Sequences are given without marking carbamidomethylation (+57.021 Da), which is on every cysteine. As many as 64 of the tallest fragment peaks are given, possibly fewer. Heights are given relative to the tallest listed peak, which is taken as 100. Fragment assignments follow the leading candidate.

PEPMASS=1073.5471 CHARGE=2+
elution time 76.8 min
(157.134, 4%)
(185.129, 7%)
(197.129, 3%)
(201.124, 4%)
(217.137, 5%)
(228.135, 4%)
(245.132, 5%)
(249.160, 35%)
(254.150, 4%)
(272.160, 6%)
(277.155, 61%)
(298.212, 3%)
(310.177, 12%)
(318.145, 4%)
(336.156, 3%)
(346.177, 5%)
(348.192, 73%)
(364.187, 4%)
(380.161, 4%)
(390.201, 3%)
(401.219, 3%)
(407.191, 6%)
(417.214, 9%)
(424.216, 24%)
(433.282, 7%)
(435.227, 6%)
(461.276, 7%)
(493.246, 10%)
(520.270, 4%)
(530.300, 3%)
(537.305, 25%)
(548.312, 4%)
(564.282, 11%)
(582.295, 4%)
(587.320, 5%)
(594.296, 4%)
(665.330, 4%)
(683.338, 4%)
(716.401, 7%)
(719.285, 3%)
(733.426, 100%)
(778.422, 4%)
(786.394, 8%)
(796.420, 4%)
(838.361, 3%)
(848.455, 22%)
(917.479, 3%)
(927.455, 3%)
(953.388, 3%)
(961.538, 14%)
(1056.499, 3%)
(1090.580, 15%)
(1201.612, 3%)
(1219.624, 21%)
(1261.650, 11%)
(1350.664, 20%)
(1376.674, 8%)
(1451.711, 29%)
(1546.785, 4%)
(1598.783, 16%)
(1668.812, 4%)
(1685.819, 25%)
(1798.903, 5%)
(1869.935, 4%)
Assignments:
mz,ion
310.177,y2
424.216,y3
537.305,y4
733.426,y6
848.455,y7
961.538,y8
1090.580,y9
1219.624,y10
1350.664,y11
1451.711,y12
1598.783,y13
1685.819,y14
1798.903,y15
1869.935,y16
277.155,b2
348.192,b3
461.276,b4
548.312,b5
796.420,b7
1056.499,b9
407.191,y3-NH3
716.401,y6-NH3
1201.612,y10-H2O
530.300,b5-H2O
778.422,b7-H2O
249.160,a2
433.282,a4
157.134,internal LA-CO
185.129,internal LA
197.129,internal PV
201.124,internal LS
228.135,internal LN
254.150,internal ALS-H2O
272.160,internal ALS
298.212,internal LAL
318.145,internal SFT-H2O
336.156,internal SFT
380.161,internal FTM
587.320,internal PVLNY
Possible peptides:
  YLALSFTMEELDPVLNYK 99%
Formula: C100H152N20O30S; Calculated monoisotopic mass: 2145.0704 Da; Matched intensity: 82%; Species: Photorhabdus laumondii; Neutral mass: 2145.080 Da; Stretches of unproven order: Y1-L2, P13-V14, Y17-K18

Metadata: Source organism: Photorhabdus laumondii. Enzyme: trypsin. The measurements were made on Q Exactive.